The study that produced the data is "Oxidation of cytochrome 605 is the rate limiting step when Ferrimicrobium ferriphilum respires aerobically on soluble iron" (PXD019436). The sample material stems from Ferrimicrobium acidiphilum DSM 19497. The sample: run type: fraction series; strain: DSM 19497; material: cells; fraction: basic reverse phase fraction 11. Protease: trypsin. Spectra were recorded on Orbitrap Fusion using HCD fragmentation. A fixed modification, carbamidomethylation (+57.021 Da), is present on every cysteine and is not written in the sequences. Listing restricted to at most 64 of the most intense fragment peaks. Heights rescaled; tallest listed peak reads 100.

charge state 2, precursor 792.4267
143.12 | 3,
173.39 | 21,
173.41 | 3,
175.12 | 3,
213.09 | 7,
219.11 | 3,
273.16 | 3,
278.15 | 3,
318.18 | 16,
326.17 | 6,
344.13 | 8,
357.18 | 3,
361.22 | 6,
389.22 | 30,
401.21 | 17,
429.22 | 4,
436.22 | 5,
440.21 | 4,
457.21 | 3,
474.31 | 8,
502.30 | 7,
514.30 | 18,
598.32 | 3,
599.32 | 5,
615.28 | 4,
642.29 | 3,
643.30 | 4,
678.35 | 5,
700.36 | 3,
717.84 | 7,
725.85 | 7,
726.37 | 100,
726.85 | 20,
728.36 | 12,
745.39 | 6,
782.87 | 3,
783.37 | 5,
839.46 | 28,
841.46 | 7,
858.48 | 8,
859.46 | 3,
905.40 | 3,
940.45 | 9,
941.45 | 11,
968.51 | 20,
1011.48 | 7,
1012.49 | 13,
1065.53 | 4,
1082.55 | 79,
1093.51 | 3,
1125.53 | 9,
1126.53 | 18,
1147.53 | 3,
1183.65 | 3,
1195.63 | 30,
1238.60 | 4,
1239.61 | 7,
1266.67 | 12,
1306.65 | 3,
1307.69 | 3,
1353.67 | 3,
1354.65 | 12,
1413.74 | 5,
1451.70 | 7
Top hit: GIFAINELPDLPER (near certain, 99%)
Formula: C72H114N18O22 | Source protein: Magnesium-chelatase 38 kDa subunit (bchI1, A0A0D8FSZ9) | Protein positions: 176-189 | Taxon: Ferrimicrobium acidiphilum
What each peak is:
143.12  a(2)
175.12  y(1)
213.09  internal PD
219.11  internal FA
318.18  b(3)
326.17  internal LPD
357.18  internal INE
361.22  a(4)
389.22  b(4)
401.21  y(3)
474.31  a(5)
502.30  b(5)
514.30  y(4)
598.32  y(10)++
599.32  b(6)-NH3
726.37  y(6)
728.36  b(7)-NH3
745.39  b(7)
839.46  y(7)
858.48  b(8)
968.51  y(8)
1065.53  y(9)-NH3
1082.55  y(9)
1195.63  y(10)
1266.67  y(11)
1413.74  y(12)
Probable second peptide in the scan: MPDLNAFDLESAMK (2+, m/z 791.37): y(2) 278.15, b(3) 344.13, y(4) 436.22, b(4) 457.21, b(6) 642.29, y(6) 678.35, y(8) 940.45, y(9) 1011.48, y(10) 1125.53